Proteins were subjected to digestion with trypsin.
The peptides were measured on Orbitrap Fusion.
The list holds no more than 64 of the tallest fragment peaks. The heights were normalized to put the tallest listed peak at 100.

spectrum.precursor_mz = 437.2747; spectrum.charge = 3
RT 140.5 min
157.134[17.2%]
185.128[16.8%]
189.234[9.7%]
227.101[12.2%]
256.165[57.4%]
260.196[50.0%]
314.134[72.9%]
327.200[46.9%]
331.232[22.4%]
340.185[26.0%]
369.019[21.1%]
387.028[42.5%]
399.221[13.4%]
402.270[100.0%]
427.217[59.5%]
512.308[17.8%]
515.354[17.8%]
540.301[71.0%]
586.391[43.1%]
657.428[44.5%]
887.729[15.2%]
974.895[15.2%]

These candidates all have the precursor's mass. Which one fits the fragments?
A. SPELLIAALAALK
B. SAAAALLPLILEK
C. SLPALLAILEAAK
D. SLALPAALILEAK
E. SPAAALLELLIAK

Select A (SPELLIAALAALK).

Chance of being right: 99%
Annotated peaks:
  157.13 int. IA-CO
  185.13 int. IA
  227.10 int. PE
  256.17 int. IAA
  260.20 y2
  314.13 b3
  327.20 int. AALA
  331.23 y3
  340.19 int. PEL
  399.22 a4
  402.27 y4
  427.22 b4
  512.31 a5
  515.35 y5
  540.30 b5
  586.39 y6
  657.43 y7